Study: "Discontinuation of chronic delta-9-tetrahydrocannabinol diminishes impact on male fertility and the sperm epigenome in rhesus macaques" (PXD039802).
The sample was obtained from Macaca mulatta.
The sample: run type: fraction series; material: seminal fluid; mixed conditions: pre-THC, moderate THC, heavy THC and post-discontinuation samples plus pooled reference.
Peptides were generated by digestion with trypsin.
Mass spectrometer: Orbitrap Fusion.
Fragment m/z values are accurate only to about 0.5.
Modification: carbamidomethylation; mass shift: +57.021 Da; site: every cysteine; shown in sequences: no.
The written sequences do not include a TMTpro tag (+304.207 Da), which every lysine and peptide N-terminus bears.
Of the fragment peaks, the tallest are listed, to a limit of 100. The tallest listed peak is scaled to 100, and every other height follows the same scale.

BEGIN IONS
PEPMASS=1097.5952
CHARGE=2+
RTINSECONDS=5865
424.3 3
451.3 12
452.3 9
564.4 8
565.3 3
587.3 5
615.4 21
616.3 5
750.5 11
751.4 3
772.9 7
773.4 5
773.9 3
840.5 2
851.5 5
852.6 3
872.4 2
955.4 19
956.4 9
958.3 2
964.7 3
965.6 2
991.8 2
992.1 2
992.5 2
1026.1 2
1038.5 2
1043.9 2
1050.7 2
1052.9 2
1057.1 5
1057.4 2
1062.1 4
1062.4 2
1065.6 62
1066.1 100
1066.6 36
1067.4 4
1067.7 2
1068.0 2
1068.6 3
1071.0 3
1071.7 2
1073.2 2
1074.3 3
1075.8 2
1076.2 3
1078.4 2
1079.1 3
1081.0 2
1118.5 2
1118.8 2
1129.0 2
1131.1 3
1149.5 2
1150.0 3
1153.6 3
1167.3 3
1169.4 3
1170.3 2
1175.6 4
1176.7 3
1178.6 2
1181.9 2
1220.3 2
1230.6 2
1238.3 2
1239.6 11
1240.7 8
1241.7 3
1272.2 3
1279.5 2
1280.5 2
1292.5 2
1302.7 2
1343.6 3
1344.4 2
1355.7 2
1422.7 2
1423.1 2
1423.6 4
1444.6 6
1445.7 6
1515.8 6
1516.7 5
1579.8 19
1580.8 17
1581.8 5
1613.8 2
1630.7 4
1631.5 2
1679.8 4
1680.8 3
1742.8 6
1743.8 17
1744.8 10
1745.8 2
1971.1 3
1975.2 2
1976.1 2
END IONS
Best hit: FYPQDM(ox)QLTWLK (99%)
Mods: oxidation on M6; Elemental formula: C91[13C]14H158N18[15N]4O26S; Error: -1.4 ppm; Bond coverage: 9 of 11; Organism: Macaca mulatta; Order not fixed by the main ion series: P3-Q4, M6-Q7
Interpreted peaks: 424.3 [a(1)] | 451.3 [y(1)] | 452.3 [b(1)] | 564.4 [y(2)] | 565.3 [y(2) 13C] | 587.3 [a(2)] | 615.4 [b(2)] | 616.3 [b(2) 13C] | 750.5 [y(3)] | 751.4 [y(3) 13C] | 840.5 [b(4)] | 851.5 [y(4)] | 852.6 [y(4) 13C] | 955.4 [b(5)] | 956.4 [b(5) 13C] | 964.7 [y(5)] | 965.6 [y(5) 13C] | 1230.6 [b(7)] | 1239.6 [y(7)] | 1240.7 [y(7) 13C] | 1343.6 [b(8)] | 1344.4 [b(8) 13C] | 1444.6 [b(9)] | 1445.7 [b(9) 13C] | 1579.8 [y(10)] | 1580.8 [y(10) 13C] | 1613.8 [b(10)-NH3] | 1630.7 [b(10)] | 1631.5 [b(10) 13C] | 1742.8 [y(11)] | 1743.8 [b(11)] | 1744.8 [b(11) 13C]